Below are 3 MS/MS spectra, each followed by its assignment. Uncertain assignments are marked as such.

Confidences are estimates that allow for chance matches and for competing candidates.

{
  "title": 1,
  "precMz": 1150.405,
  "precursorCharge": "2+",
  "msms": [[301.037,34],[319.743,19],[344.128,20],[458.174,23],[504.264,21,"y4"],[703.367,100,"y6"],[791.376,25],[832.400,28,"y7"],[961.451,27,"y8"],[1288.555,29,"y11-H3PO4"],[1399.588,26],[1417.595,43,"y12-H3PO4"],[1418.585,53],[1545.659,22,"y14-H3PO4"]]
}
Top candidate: AESS(ph)DSGAES(ph)EEEEAQEEVK (35%) / AES(ph)SDSGAES(ph)EEEEAQEEVK (30%) / AESSDS(ph)GAES(ph)EEEEAQEEVK (25%)
Observed mass: 2298.795 Da

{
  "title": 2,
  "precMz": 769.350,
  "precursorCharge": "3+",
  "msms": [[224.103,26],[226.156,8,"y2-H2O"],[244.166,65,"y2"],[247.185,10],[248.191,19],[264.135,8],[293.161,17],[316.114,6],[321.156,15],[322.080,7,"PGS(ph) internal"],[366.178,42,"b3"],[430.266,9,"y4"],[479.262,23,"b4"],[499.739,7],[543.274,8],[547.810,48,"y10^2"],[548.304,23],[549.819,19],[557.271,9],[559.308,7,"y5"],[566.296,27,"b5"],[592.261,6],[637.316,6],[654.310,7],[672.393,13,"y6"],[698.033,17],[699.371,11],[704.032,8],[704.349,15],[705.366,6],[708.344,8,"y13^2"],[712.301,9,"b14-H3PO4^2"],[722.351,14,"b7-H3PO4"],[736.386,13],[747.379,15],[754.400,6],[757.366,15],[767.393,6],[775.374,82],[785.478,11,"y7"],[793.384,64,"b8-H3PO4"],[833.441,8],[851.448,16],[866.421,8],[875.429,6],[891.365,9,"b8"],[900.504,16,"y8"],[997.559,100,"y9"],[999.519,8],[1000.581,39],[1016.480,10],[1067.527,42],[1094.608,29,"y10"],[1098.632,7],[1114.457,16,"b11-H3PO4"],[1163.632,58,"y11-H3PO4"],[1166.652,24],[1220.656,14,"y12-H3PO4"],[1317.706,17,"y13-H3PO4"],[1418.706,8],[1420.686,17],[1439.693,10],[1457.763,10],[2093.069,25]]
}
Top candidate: IDHLSS(ph)SAPGS(ph)PPDLLESVPK (50%) / IDHLSSS(ph)APGS(ph)PPDLLESVPK (50%)
Observed mass: 2305.028 Da

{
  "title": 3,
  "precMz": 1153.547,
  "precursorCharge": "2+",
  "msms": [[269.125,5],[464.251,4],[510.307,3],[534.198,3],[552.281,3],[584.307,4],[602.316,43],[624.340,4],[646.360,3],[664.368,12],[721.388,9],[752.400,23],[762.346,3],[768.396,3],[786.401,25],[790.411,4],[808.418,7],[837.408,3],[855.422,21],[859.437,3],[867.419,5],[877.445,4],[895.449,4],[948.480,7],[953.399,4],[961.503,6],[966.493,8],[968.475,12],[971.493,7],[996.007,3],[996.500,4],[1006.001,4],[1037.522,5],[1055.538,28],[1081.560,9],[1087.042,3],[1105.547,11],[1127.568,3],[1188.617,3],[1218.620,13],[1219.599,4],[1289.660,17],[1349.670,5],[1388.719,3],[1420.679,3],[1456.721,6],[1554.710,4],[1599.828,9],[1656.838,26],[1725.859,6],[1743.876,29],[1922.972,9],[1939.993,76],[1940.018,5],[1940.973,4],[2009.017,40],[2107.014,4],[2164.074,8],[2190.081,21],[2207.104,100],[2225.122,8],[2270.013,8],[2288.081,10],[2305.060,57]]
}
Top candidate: unknown
Observed mass: 2305.079 Da

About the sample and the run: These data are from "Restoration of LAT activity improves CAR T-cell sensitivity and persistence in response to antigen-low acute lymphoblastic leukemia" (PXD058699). Species sampled: Homo sapiens. Digestion enzyme: trypsin. The experiment used Q Exactive HF-X as its mass spectrometer. The peak lists were processed by MaxQuant, which moves fragments of known charge to their 1+ m/z.